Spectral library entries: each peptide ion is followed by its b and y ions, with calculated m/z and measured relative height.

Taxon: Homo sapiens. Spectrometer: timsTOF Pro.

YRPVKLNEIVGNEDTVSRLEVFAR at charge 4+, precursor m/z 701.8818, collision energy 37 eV
320.172 76 b2
379.240 57 b6++
492.293 100 y4
500.782 72 b8++
516.293 79 b4
538.814 90 y9++
589.338 65 y10++
606.859 88 b10++
621.336 34 y5
644.388 41 b5
646.852 73 y11++
692.391 49 b12++
757.472 47 b6
768.394 91 y13++
796.905 80 y14++
846.439 97 y15++
902.981 58 y16++
967.503 76 y17++
1000.557 34 b8
1024.524 70 y18++
1113.641 40 b9

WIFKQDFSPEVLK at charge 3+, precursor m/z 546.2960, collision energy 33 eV
260.197 97 y2
359.265 63 y3
409.713 100 b6++
488.308 38 y4
575.334 85 b4
585.361 68 y5
595.824 59 y10++
672.393 71 y6
703.393 51 b5
819.461 86 y7
934.488 29 y8
1062.547 50 y9
1190.642 73 y10

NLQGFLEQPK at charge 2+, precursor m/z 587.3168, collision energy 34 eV
560.283 52 b5
614.351 100 y5
761.419 68 y6
818.441 66 y7
930.468 76 b8
946.499 88 y8

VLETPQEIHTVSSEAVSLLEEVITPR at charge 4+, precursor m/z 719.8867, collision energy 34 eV
373.219 91 y3
443.250 54 b4
478.774 23 y8++
486.303 100 y4
535.316 70 y9++
585.372 55 y5
667.851 71 b12++
714.414 92 y6
843.457 58 y7
904.457 93 b17++
910.488 43 b8
956.541 74 y8
1156.657 39 y10
1217.645 51 y22++

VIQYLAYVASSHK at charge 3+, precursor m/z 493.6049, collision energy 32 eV
284.172 69 y2
341.218 100 b3
371.204 56 y3
458.236 7 y4
504.282 74 b4
529.273 94 y5
628.341 44 y6
791.405 39 y7
862.442 38 y8
975.526 44 y9

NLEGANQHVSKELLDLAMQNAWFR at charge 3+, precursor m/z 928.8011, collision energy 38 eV
357.177 45 b3
414.198 34 b4
485.235 15 b5
508.267 100 y3
579.304 31 y4
654.321 74 b12++
693.347 26 y5
710.863 45 b13++
727.337 46 b7
767.405 37 b14++
821.405 38 y6
824.918 52 b15++
864.396 66 b8
867.953 65 y14++
881.460 80 b16++
916.979 66 b17++
952.446 49 y7
982.499 27 b18++
1023.483 47 y8
1046.528 30 b19++
1136.567 37 y9
1150.584 35 y19++
1214.613 72 y21++
1251.594 28 y10

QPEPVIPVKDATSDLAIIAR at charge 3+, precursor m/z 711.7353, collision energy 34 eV
543.361 45 y5
656.445 50 y6
664.366 58 b6
735.420 80 y14++
771.472 42 y7
791.962 100 y15++
858.504 8 y8
860.488 53 b8
890.022 84 y17++

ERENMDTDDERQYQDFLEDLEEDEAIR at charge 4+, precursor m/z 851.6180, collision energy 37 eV
359.240 65 y3
487.743 67 y8++
488.283 92 y4
603.310 31 y5
666.320 65 y11++
696.278 39 b11++
732.352 49 y6
760.308 56 b12++
841.839 49 b13++
861.395 100 y7
861.397 44 y14++
905.868 53 b14++
963.382 53 b15++
1036.916 88 b16++
1089.506 42 y9
1093.458 80 b17++
1106.406 41 b9
1215.493 52 b19++
1218.548 56 y10
1272.035 48 b20++